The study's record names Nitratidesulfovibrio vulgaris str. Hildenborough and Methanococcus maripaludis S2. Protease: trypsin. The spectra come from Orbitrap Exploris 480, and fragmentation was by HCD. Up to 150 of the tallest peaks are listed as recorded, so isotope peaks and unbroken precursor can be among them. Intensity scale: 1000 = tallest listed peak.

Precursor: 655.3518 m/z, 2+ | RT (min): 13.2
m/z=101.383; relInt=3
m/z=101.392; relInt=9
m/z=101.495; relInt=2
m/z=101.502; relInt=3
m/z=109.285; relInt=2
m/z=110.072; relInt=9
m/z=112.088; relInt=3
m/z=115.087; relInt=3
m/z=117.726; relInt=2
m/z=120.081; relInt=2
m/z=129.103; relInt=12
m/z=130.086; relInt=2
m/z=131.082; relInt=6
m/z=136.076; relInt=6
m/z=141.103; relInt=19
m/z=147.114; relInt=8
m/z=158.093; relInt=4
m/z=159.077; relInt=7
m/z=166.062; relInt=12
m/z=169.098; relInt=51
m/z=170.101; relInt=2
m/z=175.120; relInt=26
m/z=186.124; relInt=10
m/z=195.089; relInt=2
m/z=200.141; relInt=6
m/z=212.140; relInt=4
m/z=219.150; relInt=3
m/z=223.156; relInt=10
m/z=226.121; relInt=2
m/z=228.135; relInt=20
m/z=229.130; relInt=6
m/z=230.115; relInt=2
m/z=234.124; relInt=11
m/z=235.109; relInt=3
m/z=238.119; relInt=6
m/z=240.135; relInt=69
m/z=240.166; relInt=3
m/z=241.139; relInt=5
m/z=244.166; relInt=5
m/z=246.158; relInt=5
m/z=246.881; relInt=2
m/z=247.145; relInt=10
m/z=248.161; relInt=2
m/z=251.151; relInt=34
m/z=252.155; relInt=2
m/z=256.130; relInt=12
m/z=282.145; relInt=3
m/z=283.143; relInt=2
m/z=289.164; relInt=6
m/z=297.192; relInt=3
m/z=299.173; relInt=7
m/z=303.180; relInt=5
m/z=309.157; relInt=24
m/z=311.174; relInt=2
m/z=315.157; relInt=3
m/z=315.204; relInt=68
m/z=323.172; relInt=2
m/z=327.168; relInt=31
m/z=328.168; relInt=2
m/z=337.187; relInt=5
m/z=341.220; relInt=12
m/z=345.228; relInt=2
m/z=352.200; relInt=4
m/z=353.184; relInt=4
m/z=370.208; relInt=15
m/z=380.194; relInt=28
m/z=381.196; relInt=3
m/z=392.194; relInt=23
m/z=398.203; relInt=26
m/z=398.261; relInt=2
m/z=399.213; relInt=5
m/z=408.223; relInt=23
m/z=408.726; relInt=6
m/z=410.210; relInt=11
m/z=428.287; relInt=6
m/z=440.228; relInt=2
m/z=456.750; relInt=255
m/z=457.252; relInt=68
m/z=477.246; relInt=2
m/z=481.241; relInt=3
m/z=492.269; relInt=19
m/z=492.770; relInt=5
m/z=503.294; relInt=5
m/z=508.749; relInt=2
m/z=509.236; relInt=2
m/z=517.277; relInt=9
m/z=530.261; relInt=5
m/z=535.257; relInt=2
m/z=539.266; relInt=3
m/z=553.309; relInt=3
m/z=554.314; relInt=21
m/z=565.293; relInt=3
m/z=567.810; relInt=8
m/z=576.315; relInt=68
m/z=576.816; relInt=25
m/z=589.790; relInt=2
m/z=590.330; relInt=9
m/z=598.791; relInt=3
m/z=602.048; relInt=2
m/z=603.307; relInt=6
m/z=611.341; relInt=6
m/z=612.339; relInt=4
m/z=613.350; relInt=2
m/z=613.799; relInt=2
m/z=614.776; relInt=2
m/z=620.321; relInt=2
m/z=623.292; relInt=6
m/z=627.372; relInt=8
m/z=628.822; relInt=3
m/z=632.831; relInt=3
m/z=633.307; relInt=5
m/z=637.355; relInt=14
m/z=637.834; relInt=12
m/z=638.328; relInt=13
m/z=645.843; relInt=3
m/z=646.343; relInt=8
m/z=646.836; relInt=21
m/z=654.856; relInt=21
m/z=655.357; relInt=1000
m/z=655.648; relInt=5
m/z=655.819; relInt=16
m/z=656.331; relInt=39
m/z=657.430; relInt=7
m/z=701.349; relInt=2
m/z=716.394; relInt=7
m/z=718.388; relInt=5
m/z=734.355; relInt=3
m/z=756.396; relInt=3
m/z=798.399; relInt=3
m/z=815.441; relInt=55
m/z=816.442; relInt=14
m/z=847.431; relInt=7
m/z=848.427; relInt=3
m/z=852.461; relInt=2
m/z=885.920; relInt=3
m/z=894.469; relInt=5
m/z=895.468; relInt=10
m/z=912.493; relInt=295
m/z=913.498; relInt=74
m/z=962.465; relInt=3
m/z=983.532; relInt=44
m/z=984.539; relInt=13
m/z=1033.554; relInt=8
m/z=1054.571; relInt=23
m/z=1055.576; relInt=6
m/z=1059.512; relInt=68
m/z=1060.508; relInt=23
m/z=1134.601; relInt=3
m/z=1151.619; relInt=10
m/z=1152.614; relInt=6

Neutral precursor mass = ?
1308.689 Da, obtained as 2 × (m/z − 1.00728).

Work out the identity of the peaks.
175.120: y1 +R, 289.164: y3 +GG, 503.294: y5 +TL, 590.330: y6 +S, 718.388: y7 +Q, 815.441: y8 +P, 408.223: y8^2, 912.493: y9 +P, 456.750: y9^2, 983.532: y10 +A, 492.269: y10^2, 1054.571: y11 +A, 1151.619: y12 +P, 576.315: y12^2, 159.077: b2 +SA, 256.130: b3 +P, 327.168: b4 +A, 398.203: b5 +A, 158.093: y1-NH3, 895.468: y9-NH3, 1134.601: y12-NH3, 238.119: b3-H2O, 309.157: b4-H2O, 380.194: b5-H2O, 477.246: b6-H2O, 131.082: a2, 228.135: a3, 299.173: a4, 370.208: a5, 646.343: parent-H2O^2, 646.836: parent-NH3^2, 141.103: AP-CO internal, 169.098: AP internal, 226.121: PQ internal, 240.135: APA internal, 311.174: APAA internal, 323.172: PPQ internal, 337.187: PAAP internal, 112.088: R-NH3 immonium, 170.101: AP internal iso1, 241.139: APA internal iso1, 328.168: b4 iso1, 381.196: b5-H2O iso1, 408.726: y8^2 iso1, 457.252: y9^2 iso1, 492.770: y10^2 iso1, 576.816: y12^2 iso1, 816.442: y8 iso1, 913.498: y9 iso1, 984.539: y10 iso1, 1055.576: y11 iso1, 1152.614: y12 iso1

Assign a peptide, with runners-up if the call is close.
SAPAAPPQSTLGGR - 0.99

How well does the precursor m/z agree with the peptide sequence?
The calculated m/z is 655.3466, so the error is +8.0 ppm.

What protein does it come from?
Transcriptional regulatory protein (DVU_1063, Q72D66, Nitratidesulfovibrio vulgaris), residues 122 to 135.